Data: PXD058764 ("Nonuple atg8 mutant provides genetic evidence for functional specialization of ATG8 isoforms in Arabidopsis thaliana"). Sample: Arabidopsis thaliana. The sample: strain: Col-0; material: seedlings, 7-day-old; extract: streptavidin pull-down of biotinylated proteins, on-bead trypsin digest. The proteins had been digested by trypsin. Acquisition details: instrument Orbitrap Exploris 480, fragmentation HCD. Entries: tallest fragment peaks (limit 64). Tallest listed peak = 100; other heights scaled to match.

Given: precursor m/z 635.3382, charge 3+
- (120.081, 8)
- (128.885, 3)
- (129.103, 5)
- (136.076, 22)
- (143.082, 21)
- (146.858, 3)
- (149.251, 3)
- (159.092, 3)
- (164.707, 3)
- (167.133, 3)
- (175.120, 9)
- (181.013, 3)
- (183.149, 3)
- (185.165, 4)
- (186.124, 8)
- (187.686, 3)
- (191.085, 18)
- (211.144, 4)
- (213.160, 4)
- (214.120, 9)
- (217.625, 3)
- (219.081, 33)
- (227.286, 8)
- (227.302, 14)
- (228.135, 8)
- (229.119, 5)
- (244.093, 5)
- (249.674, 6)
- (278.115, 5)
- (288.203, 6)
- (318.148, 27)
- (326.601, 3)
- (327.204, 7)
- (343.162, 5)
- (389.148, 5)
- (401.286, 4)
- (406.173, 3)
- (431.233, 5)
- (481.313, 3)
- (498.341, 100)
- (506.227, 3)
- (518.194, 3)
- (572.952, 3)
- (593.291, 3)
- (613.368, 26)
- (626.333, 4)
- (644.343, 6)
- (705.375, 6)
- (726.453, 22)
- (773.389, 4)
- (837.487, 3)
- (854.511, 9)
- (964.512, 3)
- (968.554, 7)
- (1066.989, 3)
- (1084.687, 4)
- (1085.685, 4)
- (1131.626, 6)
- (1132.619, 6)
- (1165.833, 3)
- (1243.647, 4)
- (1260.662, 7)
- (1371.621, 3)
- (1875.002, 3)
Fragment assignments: {"175.120": "y(1)+ +R", "288.203": "y(2)+ +L", "401.286": "y(3)+ +L", "498.341": "y(4)+ +P", "249.674": "y(4)++", "613.368": "y(5)+ +D", "726.453": "y(6)+ +L", "854.511": "y(7)+ +Q", "968.554": "y(8)+ +N", "1131.626": "y(9)+ +Y", "1260.662": "y(10)+ +E", "219.081": "b(2)+ +SM", "318.148": "b(3)+ +V", "431.233": "b(4)+ +I", "644.343": "b(6)+ +NV", "773.389": "b(7)+ +E", "481.313": "y(4)-NH3+", "837.487": "y(7)-NH3+", "626.333": "b(6)-H2O+", "191.085": "a(2)+", "183.149": "internal PL-CO", "185.165": "internal VI-CO", "186.124": "internal NV-CO", "211.144": "internal PL", "213.160": "internal VI", "214.120": "internal NV", "228.135": "internal IN", "229.119": "internal VE", "278.115": "internal YN", "327.204": "internal VIN", "343.162": "internal NVE", "406.173": "internal YNQ", "506.227": "internal NVEY", "136.076": "Imm-Y"}
Likeliest peptide: SMVINVEYNQLDPLLR (0.99)
Modifications: none; Formula: C84H138N22O26S; Calculated monoisotopic mass: 1902.9873 Da; Error: +2.9 ppm; Share of listed intensity explained: 74%; Precursor neutral mass: 1902.993 Da